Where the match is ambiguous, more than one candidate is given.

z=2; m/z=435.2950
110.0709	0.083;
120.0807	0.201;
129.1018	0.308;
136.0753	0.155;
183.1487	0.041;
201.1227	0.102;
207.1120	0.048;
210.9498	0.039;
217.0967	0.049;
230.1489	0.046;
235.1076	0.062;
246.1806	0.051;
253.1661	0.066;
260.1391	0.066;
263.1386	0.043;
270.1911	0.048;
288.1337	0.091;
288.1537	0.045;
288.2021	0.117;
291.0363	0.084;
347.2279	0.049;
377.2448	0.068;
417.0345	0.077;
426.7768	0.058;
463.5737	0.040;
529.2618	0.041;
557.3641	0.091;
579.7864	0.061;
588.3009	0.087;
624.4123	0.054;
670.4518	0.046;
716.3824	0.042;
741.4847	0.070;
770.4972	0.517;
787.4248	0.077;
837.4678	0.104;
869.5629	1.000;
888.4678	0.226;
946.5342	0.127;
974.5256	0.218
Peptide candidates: {"KALPLTKV": "90%"}
Modified residues: none | Molecular formula: C41H76N10O10 | Intensity explained: 9% | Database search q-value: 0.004 | Protein's organism: Homo sapiens | Order not fixed by the main ion series: P4-L5, K7-V8
Ion assignments: y2 +KV (246.1806), y3 +T (347.2279), y5 +PL (557.3641), y6 +L (670.4518), y7 +A (741.4847), b6 (624.4123), parent-NH3 2+ (426.7768)

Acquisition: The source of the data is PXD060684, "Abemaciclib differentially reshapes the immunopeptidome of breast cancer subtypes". organism=Homo sapiens. Conditions of this sample: strain: CAMA-1; material: cell line; health: breast adenocarcinoma (HR+); treatment: vehicle (DMSO). Enzyme: none (no digestion step). For these measurements the instrument was LTQ FT.